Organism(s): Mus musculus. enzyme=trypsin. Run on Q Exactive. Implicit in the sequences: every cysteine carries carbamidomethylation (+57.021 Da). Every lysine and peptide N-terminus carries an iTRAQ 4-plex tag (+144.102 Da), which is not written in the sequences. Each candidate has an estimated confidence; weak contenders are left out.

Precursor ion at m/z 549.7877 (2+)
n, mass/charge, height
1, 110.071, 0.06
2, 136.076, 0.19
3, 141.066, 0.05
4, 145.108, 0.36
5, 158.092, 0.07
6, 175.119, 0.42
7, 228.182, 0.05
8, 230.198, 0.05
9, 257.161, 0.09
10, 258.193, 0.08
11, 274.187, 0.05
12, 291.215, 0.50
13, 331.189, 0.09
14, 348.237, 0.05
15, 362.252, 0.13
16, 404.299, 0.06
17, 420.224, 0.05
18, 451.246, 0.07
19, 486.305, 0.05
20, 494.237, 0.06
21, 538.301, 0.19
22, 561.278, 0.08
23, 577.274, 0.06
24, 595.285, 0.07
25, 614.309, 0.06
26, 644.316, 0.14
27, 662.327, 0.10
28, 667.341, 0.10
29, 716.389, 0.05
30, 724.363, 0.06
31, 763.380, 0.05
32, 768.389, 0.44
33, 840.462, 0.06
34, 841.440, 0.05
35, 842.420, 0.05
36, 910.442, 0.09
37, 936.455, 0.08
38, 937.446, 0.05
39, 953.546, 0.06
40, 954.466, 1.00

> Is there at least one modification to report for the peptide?
None.

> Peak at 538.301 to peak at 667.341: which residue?
The distance between the peaks is 129.040, which fits the residue mass of glutamate (E), 129.043.

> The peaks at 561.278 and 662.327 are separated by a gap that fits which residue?
Gap of 101.049 observed, consistent with residue mass 101.048 for threonine (T).

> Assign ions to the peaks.
175.12 = y1+ | 274.19 = y2+ | 538.30 = y4+ | 667.34 = y5+ | 768.39 = y6+ | 331.19 = b1+ | 561.28 = b3+ | 662.33 = b4+ | 158.09 = y1-NH3+ | 257.16 = y2-NH3+ | 420.22 = y3-NH3+ | 644.32 = b4-H2O+ | 136.08 = Y immonium | 145.11 = intact tag

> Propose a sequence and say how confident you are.
WTETYVR (high, 99%)

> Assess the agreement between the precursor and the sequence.
The deviation from the calculated m/z of 549.7886 is -1.7 ppm.

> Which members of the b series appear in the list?
b1, b3 and b4.

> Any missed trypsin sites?
Missed sites: 0.

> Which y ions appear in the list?
y1, y2, y4, y5 and y6.